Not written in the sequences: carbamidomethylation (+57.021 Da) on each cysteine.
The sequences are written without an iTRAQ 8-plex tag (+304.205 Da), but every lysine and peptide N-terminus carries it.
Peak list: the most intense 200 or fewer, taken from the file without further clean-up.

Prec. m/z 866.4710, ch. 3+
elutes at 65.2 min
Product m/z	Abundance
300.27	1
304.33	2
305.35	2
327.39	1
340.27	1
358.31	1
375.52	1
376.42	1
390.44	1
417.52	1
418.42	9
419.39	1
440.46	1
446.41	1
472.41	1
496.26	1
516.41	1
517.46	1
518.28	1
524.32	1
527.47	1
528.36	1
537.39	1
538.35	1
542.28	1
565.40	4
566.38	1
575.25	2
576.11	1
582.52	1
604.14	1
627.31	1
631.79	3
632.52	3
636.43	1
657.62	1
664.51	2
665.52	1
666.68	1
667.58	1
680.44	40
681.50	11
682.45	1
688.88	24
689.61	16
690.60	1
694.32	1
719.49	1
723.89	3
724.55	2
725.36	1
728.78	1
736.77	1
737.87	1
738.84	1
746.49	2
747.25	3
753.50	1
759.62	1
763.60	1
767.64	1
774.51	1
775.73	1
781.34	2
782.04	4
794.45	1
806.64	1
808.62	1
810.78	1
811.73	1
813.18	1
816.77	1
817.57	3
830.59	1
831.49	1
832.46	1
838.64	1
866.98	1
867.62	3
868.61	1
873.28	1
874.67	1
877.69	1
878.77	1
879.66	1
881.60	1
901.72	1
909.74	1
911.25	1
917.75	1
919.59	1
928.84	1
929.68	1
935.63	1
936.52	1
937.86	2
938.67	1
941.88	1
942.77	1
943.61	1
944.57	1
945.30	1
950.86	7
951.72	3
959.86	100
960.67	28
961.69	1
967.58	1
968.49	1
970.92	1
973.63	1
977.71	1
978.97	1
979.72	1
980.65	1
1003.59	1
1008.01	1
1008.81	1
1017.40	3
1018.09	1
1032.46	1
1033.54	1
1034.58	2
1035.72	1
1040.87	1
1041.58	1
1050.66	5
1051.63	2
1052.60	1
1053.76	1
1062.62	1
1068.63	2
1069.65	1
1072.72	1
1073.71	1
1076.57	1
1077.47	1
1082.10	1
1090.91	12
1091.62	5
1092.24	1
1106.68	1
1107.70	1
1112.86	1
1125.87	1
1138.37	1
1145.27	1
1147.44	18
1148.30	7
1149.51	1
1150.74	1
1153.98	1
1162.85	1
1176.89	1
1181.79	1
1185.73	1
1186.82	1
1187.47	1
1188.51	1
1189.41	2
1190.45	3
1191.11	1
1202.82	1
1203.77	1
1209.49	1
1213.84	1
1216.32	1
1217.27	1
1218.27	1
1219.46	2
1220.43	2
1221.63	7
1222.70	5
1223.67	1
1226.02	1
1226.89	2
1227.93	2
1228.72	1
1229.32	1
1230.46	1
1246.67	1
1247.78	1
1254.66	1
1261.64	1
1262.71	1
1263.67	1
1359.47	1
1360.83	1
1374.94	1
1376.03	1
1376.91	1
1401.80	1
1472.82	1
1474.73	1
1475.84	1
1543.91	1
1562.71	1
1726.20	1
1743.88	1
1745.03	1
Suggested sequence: LFDPSLEDIGRAESVFAATVR
Match probability: 90%
Monoisotopic mass: 2596.3804 Da
Matched intensity: 49%
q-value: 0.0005
Order not shown by the fragments: P4-D8, G10-R11, A12-R21
Assigned peaks: y18^2 (959.86), b3 (680.44), y13^2 (688.88), y20^2 (1090.91), b3+i (681.50), b1 (418.42), b8 (1221.63), b8+i (1222.70), y10 (1050.66), b2 (565.40), y19^2 (1017.40), y12^2 (632.52), y10+i (1051.63), b1+i (419.39), b2+i (566.38)

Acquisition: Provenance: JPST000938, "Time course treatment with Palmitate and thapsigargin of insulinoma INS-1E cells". The biological material was derived from Rattus rattus. Sample conditions: material: INS-1E insulinoma cells; strain: INS-1E. The digest was prepared with trypsin. The mass spectrometer used was LTQ Orbitrap Velos, with CID as the fragmentation method. Expect fragment mass errors of up to 0.5 m/z.